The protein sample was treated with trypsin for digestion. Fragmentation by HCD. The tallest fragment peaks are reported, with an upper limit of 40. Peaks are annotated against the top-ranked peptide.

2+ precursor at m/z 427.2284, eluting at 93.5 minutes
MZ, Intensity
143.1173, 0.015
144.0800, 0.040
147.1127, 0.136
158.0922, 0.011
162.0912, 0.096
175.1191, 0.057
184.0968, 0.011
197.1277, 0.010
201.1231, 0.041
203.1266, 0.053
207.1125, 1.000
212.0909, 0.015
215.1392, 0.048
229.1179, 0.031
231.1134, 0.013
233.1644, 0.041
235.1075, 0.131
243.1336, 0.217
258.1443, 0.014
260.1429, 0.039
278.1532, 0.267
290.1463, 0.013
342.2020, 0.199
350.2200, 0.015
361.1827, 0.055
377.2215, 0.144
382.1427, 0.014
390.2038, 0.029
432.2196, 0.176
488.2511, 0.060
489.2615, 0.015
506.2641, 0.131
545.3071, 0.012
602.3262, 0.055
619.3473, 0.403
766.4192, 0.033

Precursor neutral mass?
(m/z − 1.00728) × 2 = 852.442 Da.

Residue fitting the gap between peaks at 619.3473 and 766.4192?
The gap equals 147.0719 and corresponds to phenylalanine (F), which has a residue mass of 147.0684.

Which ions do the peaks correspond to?
- y1 +K, 147.1127
- y2 +M, 278.1532
- y3 +V, 377.2215
- y4 +E, 506.2641
- y5 +L, 619.3473
- y6 +F, 766.4192
- b2 +SF, 235.1075
- y2-H2O, 260.1429
- y4-H2O, 488.2511
- y5-NH3, 602.3262
- a2, 207.1125
- int EV-CO, 201.1231
- int LE-CO, 215.1392
- int EV, 229.1179
- int LE, 243.1336
- int LEV, 342.2020
- int FLE, 390.2038

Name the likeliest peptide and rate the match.
SFLEVMK (0.99)

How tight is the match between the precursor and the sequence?
Theory gives m/z 427.2280; the error is then +0.8 ppm.

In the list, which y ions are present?
y1, y2, y3, y4, y5 and y6.

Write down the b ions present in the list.
b2.